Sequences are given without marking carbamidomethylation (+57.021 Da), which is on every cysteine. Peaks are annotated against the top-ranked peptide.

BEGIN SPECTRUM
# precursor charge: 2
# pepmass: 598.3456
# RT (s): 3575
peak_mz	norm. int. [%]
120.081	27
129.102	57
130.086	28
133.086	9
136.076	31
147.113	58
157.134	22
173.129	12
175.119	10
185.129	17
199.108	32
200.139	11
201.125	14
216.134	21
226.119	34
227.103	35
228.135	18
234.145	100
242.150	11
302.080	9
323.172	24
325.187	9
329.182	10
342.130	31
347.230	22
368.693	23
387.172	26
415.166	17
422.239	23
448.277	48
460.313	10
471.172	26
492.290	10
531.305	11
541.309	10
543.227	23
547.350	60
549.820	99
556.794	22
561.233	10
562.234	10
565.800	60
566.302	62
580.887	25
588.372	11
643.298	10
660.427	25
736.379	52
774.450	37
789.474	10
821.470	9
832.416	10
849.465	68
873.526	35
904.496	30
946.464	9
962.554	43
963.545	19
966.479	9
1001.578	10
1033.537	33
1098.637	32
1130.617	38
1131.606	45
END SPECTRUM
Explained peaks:
129.102 → y1-H2O
130.086 → y1-NH3
147.113 → y1
216.134 → y2-H2O
234.145 → y2
323.172 → b3
325.187 → int PQV
347.230 → y3
422.239 → b4
460.313 → y4
492.290 → y8-H2O^2+
541.309 → y9-NH3^2+
549.820 → y9^2+
588.372 → y5
736.379 → b6
774.450 → y6
821.470 → a7
849.465 → b7
873.526 → y7
962.554 → b8
1001.578 → y8
1098.637 → y9
Putative IDs: {"PPQVWQLISK": "99%"}
Mods: none | Elemental formula: C57H90N14O14 | Calculated mass: 1194.6761 Da | Precursor error: +0.5 ppm | Intensity explained: 43% | Source protein: Ubiquitin-like protein 4A (UBL4A, P11441) | Neutral mass: 1194.677 Da

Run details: The origin of the sample is Homo sapiens. Fragmentation = HCD.